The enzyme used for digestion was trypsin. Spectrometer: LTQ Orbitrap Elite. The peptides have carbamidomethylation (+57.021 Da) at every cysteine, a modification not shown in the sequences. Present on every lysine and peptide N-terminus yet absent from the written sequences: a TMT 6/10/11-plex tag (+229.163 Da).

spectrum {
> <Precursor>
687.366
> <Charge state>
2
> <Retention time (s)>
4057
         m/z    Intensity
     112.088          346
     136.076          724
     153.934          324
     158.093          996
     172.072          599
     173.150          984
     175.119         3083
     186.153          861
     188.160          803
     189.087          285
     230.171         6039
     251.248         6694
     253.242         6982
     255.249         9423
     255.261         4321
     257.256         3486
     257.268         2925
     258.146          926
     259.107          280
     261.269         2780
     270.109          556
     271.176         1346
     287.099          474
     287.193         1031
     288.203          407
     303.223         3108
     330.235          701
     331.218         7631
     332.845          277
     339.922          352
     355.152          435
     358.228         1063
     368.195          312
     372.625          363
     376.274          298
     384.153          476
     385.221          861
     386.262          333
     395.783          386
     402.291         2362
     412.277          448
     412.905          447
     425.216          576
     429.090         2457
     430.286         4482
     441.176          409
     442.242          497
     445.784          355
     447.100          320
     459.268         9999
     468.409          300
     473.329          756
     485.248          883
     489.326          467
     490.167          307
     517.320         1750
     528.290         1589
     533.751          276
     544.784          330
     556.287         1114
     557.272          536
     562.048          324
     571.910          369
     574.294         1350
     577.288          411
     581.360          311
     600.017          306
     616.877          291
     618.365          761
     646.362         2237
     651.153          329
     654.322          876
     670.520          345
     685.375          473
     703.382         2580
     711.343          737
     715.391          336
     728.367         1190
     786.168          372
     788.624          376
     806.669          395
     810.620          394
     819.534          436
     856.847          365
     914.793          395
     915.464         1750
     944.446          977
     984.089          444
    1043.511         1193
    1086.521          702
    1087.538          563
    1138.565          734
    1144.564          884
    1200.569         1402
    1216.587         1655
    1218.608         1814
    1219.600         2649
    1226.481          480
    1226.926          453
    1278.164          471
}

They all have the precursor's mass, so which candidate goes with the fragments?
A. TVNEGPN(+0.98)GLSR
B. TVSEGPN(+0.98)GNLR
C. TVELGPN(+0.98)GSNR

B: TVSEGPN(+0.98)GNLR. b and y ions matched to peaks: 5 for A, 14 for B and 5 for C.

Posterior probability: 99%
Explained peaks: R-NH3 immonium = 112.088, y1-NH3 = 158.093, y1 = 175.119, tag ion = 230.171, int. GPN(+0.98) = 270.109, y2-NH3 = 271.176, int. N(+0.98)GN = 287.099, y2 = 288.203, a1 = 303.223, b1 = 331.218, int. PN(+0.98)GN = 384.153, y3-NH3 = 385.221, a2 = 402.291, b2-H2O = 412.277, b2 = 430.286, y4-NH3 = 442.242, y4 = 459.268, a3 = 489.326, b3 = 517.320, y5-NH3 = 557.272, y5 = 574.294, a4 = 618.365, b4 = 646.362, y6-NH3 = 654.322, b5-H2O = 685.375, b5 = 703.382, y7-NH3 = 711.343, y7 = 728.367, b7 = 915.464, y9 = 944.446, y10 = 1043.511, b9 = 1086.521